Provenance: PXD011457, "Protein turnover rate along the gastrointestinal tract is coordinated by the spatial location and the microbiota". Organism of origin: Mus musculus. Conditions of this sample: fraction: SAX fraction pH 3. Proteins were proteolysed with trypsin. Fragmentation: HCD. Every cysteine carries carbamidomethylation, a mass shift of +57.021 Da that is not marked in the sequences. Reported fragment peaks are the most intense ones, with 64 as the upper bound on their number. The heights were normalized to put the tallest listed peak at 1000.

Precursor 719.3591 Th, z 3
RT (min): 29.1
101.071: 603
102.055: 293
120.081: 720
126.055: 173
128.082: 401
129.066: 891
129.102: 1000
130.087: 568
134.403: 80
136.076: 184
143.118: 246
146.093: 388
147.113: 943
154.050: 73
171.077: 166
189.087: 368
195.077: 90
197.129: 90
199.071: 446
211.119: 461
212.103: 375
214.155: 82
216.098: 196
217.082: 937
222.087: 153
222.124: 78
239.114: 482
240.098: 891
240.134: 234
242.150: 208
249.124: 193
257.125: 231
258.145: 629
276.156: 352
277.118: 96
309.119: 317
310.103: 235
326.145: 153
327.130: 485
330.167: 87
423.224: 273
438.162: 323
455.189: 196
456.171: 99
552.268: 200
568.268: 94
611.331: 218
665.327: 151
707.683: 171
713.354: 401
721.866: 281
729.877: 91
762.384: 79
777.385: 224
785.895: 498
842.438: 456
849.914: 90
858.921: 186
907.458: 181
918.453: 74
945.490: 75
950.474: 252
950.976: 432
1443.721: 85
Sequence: QQSELQSQVRYKEEFEK
Posterior probability: 99%
Alternative assignments: nothing close
Formula: C93H146N26O33 | Monoisotopic mass: 2155.0546 Da | Explained intensity: 70% | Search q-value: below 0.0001 | Protein match: LIM and SH3 domain protein 1 (Lasp1, Q61792) | Protein positions: 76-92 | Precursor neutral mass: 2155.055 Da
Identified fragments:
101.071: 603 [a1]
102.055: 293 [E immonium]
120.081: 720 [F immonium]
126.055: 173 [n/a]
128.082: 401 [n/a]
129.066: 891 [n/a]
129.102: 1000 [y1-H2O]
130.087: 568 [y1-NH3]
134.403: 80 [n/a]
136.076: 184 [Y immonium]
143.118: 246 [n/a]
146.093: 388 [n/a]
147.113: 943 [y1]
154.050: 73 [n/a]
171.077: 166 [n/a]
189.087: 368 [int SE-CO]
195.077: 90 [n/a]
197.129: 90 [n/a]
199.071: 446 [int SE-H2O]
211.119: 461 [n/a]
212.103: 375 [n/a]
214.155: 82 [int LQ-CO]
216.098: 196 [int QS]
217.082: 937 [int SE]
222.087: 153 [n/a]
222.124: 78 [n/a]
239.114: 482 [b2-H2O]
240.098: 891 [b2-NH3]
240.134: 234 [n/a]
242.150: 208 [int LQ]
249.124: 193 [int EF-CO]
257.125: 231 [b2]
258.145: 629 [y2-H2O]
276.156: 352 [y2]
277.118: 96 [int EF]
309.119: 317 [n/a]
310.103: 235 [n/a]
326.145: 153 [b3-H2O]
327.130: 485 [b3-NH3]
330.167: 87 [int SEL]
423.224: 273 [y3]
438.162: 323 [n/a]
455.189: 196 [b4-H2O]
456.171: 99 [b4-NH3]
552.268: 200 [y4]
568.268: 94 [b5-H2O]
611.331: 218 [n/a]
665.327: 151 [b11-H2O 2+]
707.683: 171 [n/a]
713.354: 401 [precursor-H2O 3+]
721.866: 281 [y11 2+]
729.877: 91 [b12-NH3 2+]
762.384: 79 [n/a]
777.385: 224 [y12-NH3 2+]
785.895: 498 [y12 2+]
842.438: 456 [y13 2+]
849.914: 90 [n/a]
858.921: 186 [n/a]
907.458: 181 [n/a]
918.453: 74 [n/a]
945.490: 75 [n/a]
950.474: 252 [y15 2+]
950.976: 432 [y15 2+ M+1]
1443.721: 85 [n/a]